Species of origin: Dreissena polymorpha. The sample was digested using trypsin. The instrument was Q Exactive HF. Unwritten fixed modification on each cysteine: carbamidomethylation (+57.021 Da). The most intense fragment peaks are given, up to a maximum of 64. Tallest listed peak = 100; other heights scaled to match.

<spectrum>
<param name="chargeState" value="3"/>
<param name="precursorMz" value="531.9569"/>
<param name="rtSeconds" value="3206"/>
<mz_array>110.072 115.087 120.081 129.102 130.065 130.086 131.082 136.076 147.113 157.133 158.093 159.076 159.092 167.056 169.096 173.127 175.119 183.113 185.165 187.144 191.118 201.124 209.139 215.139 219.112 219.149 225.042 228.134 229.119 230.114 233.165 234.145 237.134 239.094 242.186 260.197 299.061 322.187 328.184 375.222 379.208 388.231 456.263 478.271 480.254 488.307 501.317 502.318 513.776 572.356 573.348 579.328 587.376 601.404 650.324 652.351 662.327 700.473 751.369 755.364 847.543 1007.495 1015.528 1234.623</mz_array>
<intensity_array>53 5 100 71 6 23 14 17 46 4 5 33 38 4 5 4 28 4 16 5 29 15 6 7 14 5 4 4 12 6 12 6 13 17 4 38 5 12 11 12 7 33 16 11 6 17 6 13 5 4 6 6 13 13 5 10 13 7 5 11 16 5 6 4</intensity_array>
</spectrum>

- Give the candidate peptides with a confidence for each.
  TGAIHVGDQQVLDLK (secure)

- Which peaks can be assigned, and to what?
  H immonium at 110.07; y1-H2O at 129.10; y1-NH3 at 130.09; a2 at 131.08; y1 at 147.11; b2 at 159.08; b3 at 230.11; y2-H2O at 242.19; y2 at 260.20; int(AIH) at 322.19; int(VLD) at 328.18; y3 at 375.22; int(GAIH) at 379.21; b5 at 480.25; y4 at 488.31; b6 at 579.33; y5 at 587.38; b8 at 751.37; b10 at 1007.50; y9 at 1015.53; y11-NH3 at 1234.62

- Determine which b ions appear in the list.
  b2, b3, b5, b6, b8 and b10.

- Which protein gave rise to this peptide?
  F5/8 type C domain-containing protein (DPMN_003957, A0A9D4MPW6), residues 2092 to 2106.

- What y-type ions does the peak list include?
  y1, y2, y3, y4, y5 and y9.

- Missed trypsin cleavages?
  There are none.